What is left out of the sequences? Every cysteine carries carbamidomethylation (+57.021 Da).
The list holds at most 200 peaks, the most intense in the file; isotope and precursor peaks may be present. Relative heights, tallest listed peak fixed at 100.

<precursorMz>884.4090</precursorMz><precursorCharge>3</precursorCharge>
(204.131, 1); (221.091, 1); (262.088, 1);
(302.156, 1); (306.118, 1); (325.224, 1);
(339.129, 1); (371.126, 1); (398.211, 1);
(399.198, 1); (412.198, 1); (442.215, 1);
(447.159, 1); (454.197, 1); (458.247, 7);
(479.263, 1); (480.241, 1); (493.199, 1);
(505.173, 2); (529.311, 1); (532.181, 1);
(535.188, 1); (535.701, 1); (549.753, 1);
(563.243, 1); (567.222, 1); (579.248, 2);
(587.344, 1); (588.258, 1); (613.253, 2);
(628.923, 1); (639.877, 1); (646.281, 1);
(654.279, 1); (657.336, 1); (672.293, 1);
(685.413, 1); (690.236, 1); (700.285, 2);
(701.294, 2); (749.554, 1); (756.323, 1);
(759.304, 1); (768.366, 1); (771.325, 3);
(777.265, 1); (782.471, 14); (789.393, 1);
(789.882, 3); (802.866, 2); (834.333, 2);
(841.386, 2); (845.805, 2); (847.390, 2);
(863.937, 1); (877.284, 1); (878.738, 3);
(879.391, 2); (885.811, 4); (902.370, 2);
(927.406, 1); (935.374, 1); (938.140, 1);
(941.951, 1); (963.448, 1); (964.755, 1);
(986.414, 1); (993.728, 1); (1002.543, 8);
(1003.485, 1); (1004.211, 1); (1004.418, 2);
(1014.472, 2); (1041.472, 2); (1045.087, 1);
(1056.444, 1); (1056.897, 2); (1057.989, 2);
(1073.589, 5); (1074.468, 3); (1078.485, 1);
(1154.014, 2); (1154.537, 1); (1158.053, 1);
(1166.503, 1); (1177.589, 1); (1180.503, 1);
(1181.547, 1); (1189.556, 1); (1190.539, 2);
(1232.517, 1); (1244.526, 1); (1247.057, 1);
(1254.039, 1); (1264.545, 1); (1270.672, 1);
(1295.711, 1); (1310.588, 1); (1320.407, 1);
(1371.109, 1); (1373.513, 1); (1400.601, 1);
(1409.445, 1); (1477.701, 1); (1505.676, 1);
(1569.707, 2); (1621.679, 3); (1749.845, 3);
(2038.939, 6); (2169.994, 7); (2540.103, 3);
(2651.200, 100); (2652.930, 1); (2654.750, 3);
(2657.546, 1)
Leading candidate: LCAHMSAMTATCQDAGYPVKPWR (confidence 99%)
Mods: only the fixed ones
Molecular formula: C113H175N33O33S4
Theoretical neutral mass: 2650.1913 Da
Error: +5.2 ppm
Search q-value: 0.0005
Precursor neutral mass: 2650.205 Da
Annotated peaks: 325.224 int(PVK) | 458.247 y_3 | 493.199 b_9-H2O^2+ | 505.173 int(TCQD) | 579.248 b_11-H2O^2+ | 588.258 b_11^2+ | 613.253 b_5 | 672.293 a_6 | 685.413 y_5 | 700.285 b_6 | 771.325 b_7 | 782.471 y_6 | 789.393 y_13^2+ | 878.738 precursor-NH3^3+ | 902.370 b_8 | 935.374 b_17^2+ | 1002.543 y_8 | 1056.444 b_10-H2O | 1073.589 y_9 | 1074.468 b_10 | 1154.014 y_20^2+ | 1189.556 y_21^2+ | 1749.845 y_15 | 2038.939 y_18 | 2169.994 y_19 | 2651.200 precursor

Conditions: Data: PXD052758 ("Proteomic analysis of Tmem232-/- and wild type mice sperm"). The origin of the sample is Mus musculus. The sample: material: sperm from caudal epididymis; time: 8 weeks old; multiplexed genotypes: Tmem232 knockout and wild type. The proteins underwent trypsin digestion. These spectra were measured on timsTOF Pro. Fragment peaks have been charge-reduced to 1+ wherever their charge could be determined.